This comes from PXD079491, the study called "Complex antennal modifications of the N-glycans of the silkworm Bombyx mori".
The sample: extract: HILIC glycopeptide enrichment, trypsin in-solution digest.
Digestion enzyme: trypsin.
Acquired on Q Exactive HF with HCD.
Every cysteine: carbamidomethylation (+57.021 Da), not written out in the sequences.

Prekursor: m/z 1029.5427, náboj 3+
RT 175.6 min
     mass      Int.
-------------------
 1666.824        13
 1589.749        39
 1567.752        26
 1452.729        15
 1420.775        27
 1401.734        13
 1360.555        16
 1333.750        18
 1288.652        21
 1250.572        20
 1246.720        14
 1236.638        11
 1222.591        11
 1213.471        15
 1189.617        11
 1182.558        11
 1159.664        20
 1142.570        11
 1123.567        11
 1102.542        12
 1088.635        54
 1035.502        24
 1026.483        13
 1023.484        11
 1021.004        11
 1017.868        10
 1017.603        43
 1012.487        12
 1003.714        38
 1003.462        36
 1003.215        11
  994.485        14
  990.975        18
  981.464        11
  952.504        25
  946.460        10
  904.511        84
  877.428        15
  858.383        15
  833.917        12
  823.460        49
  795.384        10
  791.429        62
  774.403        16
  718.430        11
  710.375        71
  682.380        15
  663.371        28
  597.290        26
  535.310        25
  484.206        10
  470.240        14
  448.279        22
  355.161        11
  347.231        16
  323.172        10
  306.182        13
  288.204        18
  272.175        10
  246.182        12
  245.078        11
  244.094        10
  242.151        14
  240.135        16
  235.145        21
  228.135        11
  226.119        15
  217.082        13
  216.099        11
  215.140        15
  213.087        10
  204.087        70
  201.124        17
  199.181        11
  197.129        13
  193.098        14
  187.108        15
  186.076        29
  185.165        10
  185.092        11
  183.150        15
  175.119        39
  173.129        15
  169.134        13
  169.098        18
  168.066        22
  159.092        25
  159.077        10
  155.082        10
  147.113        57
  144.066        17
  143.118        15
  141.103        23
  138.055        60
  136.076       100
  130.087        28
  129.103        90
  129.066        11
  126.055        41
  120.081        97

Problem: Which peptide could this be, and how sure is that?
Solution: [Gln->pyro-Glu]-QKDELIIEGNSLEDVSSSAALIQQSTTVK (secure, 99%)

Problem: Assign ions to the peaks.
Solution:
129.103 y1-H2O
130.087 y1-NH3
147.113 y1
240.135 b2
246.182 y2
347.231 y3
355.161 b3
448.279 y4
484.206 b4
535.310 y5
597.290 b5
663.371 y6
682.380 a6
710.375 b6
774.403 y7-NH3
791.429 y7
823.460 b7
833.917 b15(2+)
877.428 b16(2+)
904.511 y8
952.504 b8
990.975 b19-H2O(2+)
1017.603 y9
1035.502 b20(2+)
1088.635 y10
1123.567 b10
1159.664 y11
1333.750 y13
1420.775 y14
1452.729 b13
1567.752 b14
1666.824 b15